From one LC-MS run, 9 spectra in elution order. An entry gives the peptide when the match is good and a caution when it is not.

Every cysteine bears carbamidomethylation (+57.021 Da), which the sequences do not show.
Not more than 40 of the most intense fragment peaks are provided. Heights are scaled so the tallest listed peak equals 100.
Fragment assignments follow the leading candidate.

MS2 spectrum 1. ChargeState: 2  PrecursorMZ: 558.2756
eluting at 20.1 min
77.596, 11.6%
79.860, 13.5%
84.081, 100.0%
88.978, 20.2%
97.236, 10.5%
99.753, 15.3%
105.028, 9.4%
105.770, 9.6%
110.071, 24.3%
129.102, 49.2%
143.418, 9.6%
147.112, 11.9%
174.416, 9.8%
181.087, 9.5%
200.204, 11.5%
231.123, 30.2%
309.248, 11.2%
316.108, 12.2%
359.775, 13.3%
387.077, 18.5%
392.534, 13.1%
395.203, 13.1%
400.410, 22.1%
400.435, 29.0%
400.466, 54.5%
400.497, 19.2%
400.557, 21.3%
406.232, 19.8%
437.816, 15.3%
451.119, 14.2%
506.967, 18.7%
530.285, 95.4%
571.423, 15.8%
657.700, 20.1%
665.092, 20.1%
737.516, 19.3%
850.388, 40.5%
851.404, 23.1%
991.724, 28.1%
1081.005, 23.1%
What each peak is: 84.081 immonium K-NH3, 129.102 y1-H2O, 850.388 y7, 110.071 immonium H, 406.232 y4, 395.203 b3, 147.112 y1
Leading candidate: KHEWETGTK - 0.90
Elemental formula: C49H74N14O16 | Matched intensity: 28% | Bond coverage: 4 of 8 | From protein: Spectrin beta chain (A0A3Q0KNV9) | Precursor neutral mass: 1114.537 Da

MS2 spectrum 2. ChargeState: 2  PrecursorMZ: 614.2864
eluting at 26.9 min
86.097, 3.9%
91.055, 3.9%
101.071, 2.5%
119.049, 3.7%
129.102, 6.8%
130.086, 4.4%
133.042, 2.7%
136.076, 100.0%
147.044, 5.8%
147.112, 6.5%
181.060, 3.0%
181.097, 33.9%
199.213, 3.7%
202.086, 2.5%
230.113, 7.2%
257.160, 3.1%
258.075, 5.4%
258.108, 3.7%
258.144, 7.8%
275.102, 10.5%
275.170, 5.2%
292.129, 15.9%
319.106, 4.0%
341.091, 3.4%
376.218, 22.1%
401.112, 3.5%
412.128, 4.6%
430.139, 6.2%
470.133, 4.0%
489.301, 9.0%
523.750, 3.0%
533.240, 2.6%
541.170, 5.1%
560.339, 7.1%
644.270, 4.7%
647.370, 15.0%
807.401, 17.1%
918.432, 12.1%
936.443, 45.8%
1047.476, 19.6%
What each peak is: 136.076 immonium Y, 936.443 y8, 376.218 y3, 1047.476 y9-NH3, 807.401 y7, 292.129 b2, 647.370 y6, 918.432 y8-H2O, 275.102 b2-NH3, 489.301 y4, 258.144 y2-NH3, 230.113 internal-TQ, 560.339 y5, 129.102 y1-H2O, 147.112 y1, 275.170 y2, 130.086 y1-NH3, 319.106 internal-CSA, 86.097 immonium L/I, 258.108 internal-QE, 257.160 y2-H2O, 523.750 y9-H2O++, 133.042 immonium C(cam), 101.071 immonium Q
Leading candidate: YQECSALTQK - 0.99
Elemental formula: C51H82N14O19S | Matched intensity: 78% | Bond coverage: 8 of 9 | Precursor neutral mass: 1226.558 Da

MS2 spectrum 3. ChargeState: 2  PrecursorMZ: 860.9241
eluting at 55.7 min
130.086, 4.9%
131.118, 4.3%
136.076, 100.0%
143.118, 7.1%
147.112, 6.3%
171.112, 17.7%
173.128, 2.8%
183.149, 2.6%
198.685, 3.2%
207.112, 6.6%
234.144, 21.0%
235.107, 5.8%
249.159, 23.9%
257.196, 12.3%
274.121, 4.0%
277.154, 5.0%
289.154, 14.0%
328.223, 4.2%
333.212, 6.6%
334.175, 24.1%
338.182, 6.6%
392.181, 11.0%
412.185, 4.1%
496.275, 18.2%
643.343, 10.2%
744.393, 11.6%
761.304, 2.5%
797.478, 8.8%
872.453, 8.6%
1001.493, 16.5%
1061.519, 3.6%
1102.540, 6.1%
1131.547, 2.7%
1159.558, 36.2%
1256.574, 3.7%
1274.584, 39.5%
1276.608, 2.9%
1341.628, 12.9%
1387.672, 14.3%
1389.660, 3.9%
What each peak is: 136.076 immonium Y, 1274.584 y11, 1159.558 y10, 334.175 b3, 249.159 internal-YL-CO, 234.144 y2, 496.275 y4, 171.112 b2, 1001.493 y8, 1387.672 y12, 744.393 y6, 392.181 internal-YLD, 643.343 y5, 872.453 y7, 143.118 a2, 333.212 y3, 207.112 internal-AY-CO, 147.112 y1, 1102.540 y9, 235.107 internal-AY, 277.154 internal-YL, 130.086 y1-NH3, 412.185 internal-TFY, 1256.574 y11-H2O
Leading candidate: VAYLDGTEQTFYVSK - 0.99
Elemental formula: C79H117N17O26 | Matched intensity: 82% | Bond coverage: 13 of 14 | From protein: Putative 4.1 G protein (A0A3Q0KDW0) | Precursor neutral mass: 1719.834 Da

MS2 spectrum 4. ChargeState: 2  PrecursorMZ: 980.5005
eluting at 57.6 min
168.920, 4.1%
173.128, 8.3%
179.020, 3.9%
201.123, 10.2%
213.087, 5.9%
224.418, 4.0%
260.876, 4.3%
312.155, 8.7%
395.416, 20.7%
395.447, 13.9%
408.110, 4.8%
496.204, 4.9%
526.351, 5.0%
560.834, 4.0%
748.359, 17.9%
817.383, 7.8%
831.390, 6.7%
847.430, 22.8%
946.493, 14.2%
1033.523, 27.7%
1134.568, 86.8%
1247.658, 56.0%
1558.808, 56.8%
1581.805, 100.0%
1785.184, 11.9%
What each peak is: 1134.568 y10, 1558.808 y14, 1247.658 y11, 1033.523 y9, 847.430 y7, 748.359 y6, 946.493 y8, 201.123 b2, 312.155 internal-PDV, 173.128 a2, 213.087 internal-PD
Leading candidate: SLNSPDVLTSVVSQQTER - 0.90
Elemental formula: C81H138N24O32 | Matched intensity: 62% | Bond coverage: 8 of 17 | From protein: Exocyst complex component Sec8 (A0A3Q0KDL3) | Precursor neutral mass: 1958.986 Da

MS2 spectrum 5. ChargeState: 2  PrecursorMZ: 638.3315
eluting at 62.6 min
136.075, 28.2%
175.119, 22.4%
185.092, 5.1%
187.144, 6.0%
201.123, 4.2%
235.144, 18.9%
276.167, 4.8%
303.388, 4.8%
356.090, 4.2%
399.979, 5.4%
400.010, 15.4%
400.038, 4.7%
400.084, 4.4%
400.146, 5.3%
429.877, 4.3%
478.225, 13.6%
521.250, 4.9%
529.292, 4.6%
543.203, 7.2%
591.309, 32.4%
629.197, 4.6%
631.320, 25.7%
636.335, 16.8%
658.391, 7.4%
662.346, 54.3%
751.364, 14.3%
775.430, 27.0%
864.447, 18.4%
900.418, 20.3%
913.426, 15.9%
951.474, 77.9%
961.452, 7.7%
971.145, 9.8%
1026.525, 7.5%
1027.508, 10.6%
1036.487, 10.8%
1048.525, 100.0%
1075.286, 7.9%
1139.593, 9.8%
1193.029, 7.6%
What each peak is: 1048.525 y9, 951.474 y8, 864.447 y7, 636.335 y5, 751.364 y6
Leading candidate: AGVPSLDNFLDK - 0.90
Elemental formula: C57H90N14O19 | Matched intensity: 35% | Bond coverage: 5 of 11 | From protein: Tr-type G domain-containing protein (A0A5K4F8X9) | Precursor neutral mass: 1274.648 Da
Likely interfering peptide: EIKPSENDLLIAITSDR, charge 3, m/z 638.68; its peaks: 175.119 y1, 478.225 y4, 591.309 y5, 662.346 y6, 775.430 y7, 913.426 b8, 1139.593 b10

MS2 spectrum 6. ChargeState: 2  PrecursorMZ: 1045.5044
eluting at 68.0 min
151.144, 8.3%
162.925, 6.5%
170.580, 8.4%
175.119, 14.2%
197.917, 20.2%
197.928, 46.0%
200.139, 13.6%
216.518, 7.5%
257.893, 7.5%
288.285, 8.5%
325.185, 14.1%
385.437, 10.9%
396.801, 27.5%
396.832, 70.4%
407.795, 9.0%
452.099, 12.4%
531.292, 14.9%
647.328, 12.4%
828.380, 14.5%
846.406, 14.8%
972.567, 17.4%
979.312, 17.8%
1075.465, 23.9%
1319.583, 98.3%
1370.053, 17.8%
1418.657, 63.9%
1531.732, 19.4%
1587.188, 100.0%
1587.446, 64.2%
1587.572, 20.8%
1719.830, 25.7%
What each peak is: 1319.583 y11, 1418.657 y12, 1719.830 y15, 1075.465 y9, 1531.732 y13, 531.292 y4, 828.380 y7-NH3, 175.119 y1
Leading candidate: EAGISTLVMLDDQGEQLDR - 0.90
Elemental formula: C86H144N24O34S | Matched intensity: 34% | Bond coverage: 7 of 18 | Precursor neutral mass: 2088.994 Da

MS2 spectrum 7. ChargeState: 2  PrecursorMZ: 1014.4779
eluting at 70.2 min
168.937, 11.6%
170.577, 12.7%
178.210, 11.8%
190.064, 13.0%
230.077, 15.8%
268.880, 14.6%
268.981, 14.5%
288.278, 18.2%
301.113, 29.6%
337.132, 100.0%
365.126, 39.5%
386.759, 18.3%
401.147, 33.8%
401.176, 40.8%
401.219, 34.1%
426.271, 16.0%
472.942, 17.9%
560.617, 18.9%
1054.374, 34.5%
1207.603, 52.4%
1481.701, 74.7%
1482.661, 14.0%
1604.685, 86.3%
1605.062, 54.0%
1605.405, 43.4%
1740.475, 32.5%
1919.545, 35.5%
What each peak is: 1481.701 y15, 301.113 b3, 230.077 b2
Leading candidate: NDAFVAGGGAAEMELSGYLR - 0.60
Precursor neutral mass: 2026.941 Da

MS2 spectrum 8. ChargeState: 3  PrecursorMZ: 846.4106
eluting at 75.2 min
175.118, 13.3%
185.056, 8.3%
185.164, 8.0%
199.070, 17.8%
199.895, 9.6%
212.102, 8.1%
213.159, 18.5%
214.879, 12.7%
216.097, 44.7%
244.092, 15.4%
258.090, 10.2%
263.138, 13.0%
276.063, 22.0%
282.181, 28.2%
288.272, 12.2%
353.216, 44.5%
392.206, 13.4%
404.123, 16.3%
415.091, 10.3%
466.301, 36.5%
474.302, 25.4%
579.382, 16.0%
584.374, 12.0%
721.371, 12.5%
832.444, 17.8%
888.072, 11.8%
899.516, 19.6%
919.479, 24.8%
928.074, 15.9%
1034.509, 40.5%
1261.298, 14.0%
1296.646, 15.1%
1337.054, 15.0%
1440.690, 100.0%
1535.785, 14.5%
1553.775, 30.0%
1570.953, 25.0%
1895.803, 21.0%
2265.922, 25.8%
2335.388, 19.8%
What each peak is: 1440.690 y13, 216.097 a2, 353.216 internal-PALA, 1034.509 y9, 466.301 internal-PALAL, 1553.775 y14, 282.181 internal-PAL, 474.302 y4, 919.479 y8, 276.063 internal-CD, 213.159 internal-VL, 832.444 y7, 404.123 b3, 579.382 internal-PALALL, 244.092 b2, 1296.646 y11, 175.118 y1, 263.138 internal-YV, 185.164 internal-VL-CO
Leading candidate: NECDPALALLGSYVDSDKDVLSR - 0.90
Elemental formula: C107H173N29O40S | Matched intensity: 63% | Bond coverage: 10 of 22 | Precursor neutral mass: 2536.210 Da

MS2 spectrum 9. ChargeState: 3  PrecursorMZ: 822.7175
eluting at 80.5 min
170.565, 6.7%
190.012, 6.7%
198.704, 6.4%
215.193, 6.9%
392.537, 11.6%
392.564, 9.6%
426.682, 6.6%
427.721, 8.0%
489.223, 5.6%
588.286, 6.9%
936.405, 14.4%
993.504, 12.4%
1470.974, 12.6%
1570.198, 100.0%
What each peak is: 936.405 y8, 588.286 b5, 489.223 b4
Leading candidate: HGFFVSPCDSLAVIADNTDCIK - 0.60
Precursor neutral mass: 2465.131 Da

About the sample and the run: Taxonomy: Schistosoma mansoni. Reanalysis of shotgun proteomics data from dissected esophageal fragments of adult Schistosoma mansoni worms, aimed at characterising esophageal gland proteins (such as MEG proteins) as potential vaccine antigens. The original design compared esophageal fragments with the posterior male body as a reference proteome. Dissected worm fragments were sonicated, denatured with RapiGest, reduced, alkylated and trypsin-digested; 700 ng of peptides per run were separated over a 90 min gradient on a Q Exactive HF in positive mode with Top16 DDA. Recorded for this sample: material: esophageal fragment of adult worm; time: adult, 45 days after mouse infection. Proteins were subjected to digestion with trypsin. The experiment used Q Exactive HF as its mass spectrometer.